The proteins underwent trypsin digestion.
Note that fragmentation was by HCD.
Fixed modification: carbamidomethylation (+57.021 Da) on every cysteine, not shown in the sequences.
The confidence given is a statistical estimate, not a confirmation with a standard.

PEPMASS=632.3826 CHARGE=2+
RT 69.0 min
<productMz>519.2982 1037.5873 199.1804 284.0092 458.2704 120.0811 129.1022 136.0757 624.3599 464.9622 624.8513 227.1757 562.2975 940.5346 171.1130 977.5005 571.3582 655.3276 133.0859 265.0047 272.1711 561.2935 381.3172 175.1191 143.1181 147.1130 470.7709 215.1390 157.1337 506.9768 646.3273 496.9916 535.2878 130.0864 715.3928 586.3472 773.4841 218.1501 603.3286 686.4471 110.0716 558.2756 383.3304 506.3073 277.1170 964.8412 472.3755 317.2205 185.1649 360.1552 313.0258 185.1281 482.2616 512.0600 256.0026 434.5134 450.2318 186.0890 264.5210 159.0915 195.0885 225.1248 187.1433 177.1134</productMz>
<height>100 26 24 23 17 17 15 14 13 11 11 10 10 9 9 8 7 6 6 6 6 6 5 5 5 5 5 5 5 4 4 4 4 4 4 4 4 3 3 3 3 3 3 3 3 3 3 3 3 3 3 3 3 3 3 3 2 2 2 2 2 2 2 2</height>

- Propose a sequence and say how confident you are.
  IIPPKEWKPR
Posterior probability: 99%

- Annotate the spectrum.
  y8^2+: 519.2982
y8: 1037.5873
a2: 199.1804
b2: 227.1757
y7: 940.5346
y2: 272.1711
y1: 175.1191
y7^2+: 470.7709
y5: 715.3928
y4: 586.3472
imm(W): 159.0915

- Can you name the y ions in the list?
  y1, y2, y4, y5, y7 and y8.

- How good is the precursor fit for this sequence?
  The calculated m/z comes out at 632.3822, for an error of +0.6 ppm.

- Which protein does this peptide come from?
  Lysine-specific demethylase 4B (KDM4B, O94953), residues 48 to 57.